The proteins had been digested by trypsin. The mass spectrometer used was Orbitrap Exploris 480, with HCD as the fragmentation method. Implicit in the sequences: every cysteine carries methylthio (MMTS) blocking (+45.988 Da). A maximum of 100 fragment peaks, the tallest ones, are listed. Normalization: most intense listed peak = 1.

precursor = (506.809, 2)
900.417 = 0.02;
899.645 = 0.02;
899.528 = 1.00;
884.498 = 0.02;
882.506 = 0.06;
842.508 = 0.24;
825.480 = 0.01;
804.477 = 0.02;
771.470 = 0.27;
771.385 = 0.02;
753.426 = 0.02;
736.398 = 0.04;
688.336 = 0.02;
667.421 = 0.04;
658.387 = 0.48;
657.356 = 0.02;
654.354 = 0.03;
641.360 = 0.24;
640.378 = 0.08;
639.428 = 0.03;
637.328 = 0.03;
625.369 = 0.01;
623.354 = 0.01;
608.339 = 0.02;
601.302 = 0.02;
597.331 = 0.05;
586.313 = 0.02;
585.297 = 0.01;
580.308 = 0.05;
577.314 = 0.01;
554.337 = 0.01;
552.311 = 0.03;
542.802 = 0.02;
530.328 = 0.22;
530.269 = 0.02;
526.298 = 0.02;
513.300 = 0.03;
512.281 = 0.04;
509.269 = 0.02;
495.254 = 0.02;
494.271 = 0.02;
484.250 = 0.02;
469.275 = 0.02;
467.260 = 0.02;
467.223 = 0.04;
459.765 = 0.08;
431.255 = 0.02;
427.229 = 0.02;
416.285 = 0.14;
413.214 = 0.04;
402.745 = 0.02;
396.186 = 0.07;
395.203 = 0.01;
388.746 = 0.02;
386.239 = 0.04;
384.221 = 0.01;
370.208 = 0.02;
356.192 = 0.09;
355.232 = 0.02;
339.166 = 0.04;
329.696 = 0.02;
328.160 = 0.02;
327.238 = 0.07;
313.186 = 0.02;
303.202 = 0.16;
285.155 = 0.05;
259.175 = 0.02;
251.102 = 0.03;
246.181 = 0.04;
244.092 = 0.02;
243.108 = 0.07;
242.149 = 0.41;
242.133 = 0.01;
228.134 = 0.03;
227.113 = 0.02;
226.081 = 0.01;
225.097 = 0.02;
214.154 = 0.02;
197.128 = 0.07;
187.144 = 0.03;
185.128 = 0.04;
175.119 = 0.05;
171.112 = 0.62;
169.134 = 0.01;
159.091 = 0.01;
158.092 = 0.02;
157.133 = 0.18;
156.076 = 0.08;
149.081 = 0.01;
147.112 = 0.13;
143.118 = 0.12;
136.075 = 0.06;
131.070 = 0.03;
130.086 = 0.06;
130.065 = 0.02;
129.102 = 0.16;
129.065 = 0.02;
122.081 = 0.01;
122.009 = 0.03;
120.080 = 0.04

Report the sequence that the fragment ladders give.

Since the precursor at m/z 506.809 has charge 2+, its neutral mass is 1011.603 Da.

Starting from water plus a proton (19.018), the y series reads from the C-terminus:
y1 147.112: +128.094 = K
y2 246.181: +99.069 = V
y3 303.202: +57.021 = G
y4 416.285: +113.083 = L/I
y5 530.328: +114.043 = N
y6 658.387: +128.059 = Q
y7 771.470: +113.083 = L/I
y8 842.508: +71.038 = A
y9 899.528: +57.020 = G
Mass difference, last y ion to MH+: 113.08 = L/I

b series from the N-terminal end, starting value H+ (1.007):
b2 171.112: +170.105 = a gap that may be A + V, or G + L/I (this step gives no order)
b3 242.149: +71.037 = A
b4 355.232: +113.083 = L/I
b6 597.331: +242.099 = a gap that may be N + Q (this step gives no order)

It matches IGAIQNLGVK, which is 1011.608 Da by calculation. These steps cannot tell L from I.

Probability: 99%
Interpreted peaks:
899.528: y9
171.112: b2
658.387: y6
242.149: b3
771.470: y7
842.508: y8
641.360: y6-NH3
530.328: y5
157.133: internal AI-CO
303.202: y3
129.102: y1-H2O
416.285: y4
147.112: y1
143.118: a2
356.192: internal IQN
243.108: internal QN
327.238: a4
882.506: y9-NH3
130.086: y1-NH3
597.331: b6
285.155: internal NLG
580.308: b6-NH3
386.239: y7++
246.181: y2
185.128: internal AI
413.214: internal QNLG
513.300: y5-NH3
228.134: internal NL
214.154: a3
469.275: internal IQNL
129.065: internal GA
355.232: b4
313.186: internal AIQ
427.229: internal AIQN
329.696: y6++
370.208: internal GAIQ
384.221: internal NLGV
825.480: y8-NH3